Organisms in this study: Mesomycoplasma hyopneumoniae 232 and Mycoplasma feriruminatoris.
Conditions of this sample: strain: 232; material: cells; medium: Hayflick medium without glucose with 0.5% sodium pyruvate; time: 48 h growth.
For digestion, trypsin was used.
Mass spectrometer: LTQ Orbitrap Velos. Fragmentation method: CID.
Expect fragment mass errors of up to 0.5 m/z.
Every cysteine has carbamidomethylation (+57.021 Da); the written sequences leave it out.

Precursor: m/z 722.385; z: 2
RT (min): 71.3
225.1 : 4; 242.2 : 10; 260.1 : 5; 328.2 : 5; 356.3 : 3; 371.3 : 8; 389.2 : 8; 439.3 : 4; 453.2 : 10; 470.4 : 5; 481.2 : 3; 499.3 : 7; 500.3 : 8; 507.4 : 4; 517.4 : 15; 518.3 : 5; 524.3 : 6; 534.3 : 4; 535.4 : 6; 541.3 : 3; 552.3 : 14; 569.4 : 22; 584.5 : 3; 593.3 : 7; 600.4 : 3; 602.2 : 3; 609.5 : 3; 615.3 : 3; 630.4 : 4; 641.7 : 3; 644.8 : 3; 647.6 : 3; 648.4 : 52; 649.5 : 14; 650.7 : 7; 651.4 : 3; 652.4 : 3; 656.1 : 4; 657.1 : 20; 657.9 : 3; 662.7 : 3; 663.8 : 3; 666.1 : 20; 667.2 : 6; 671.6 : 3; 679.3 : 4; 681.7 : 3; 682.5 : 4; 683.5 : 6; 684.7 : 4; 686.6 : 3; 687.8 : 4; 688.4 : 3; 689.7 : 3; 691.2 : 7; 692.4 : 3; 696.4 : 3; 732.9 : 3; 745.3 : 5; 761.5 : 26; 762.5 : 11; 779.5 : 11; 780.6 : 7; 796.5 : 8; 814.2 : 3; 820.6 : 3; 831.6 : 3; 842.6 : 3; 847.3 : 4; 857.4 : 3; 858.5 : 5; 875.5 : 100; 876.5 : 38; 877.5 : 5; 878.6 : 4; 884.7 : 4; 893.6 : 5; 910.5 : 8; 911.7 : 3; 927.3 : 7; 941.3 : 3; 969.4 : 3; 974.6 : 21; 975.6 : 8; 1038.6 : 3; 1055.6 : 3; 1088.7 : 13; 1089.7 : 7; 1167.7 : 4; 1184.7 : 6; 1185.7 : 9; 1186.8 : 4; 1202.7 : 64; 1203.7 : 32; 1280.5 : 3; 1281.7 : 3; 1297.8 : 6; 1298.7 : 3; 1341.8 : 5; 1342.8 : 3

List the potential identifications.
LQNNVNLMQELK - 0.99

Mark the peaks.
y3 389.2 | y4 517.4 | y5 648.4 | y6 761.5 | y7 875.5 | y8 974.6 | y9 1088.7 | y10 1202.7 | y11^2 666.1 | b2 242.2 | b3 356.3 | b4 470.4 | b5 569.4 | b6 683.5 | b7 796.5 | b9 1055.6 | b11 1297.8 | y3-H2O 371.3 | y4-H2O 499.3 | y5-H2O 630.4 | y7-NH3 858.5 | y10-NH3 1185.7 | y11-H2O^2 657.1 | b4-NH3 453.2 | b5-NH3 552.3 | b7-NH3 779.5 | b8-NH3 910.5 | b9-NH3 1038.6 | a3 328.2 | a5 541.3 | y4 13C 518.3 | y5 13C 649.5 | y6 13C 762.5 | b7-NH3 13C 780.6 | y7 13C 876.5 | b8-NH3 13C 911.7 | y8 13C 975.6 | y9 13C 1089.7 | y10-NH3 13C 1186.8 | y10 13C 1203.7 | b11 13C 1298.7

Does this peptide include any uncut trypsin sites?
No missed sites.

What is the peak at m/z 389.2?
Ion: y3. m/z: 389.2. Corresponds to the last 3 residues (ELK), charge 1+.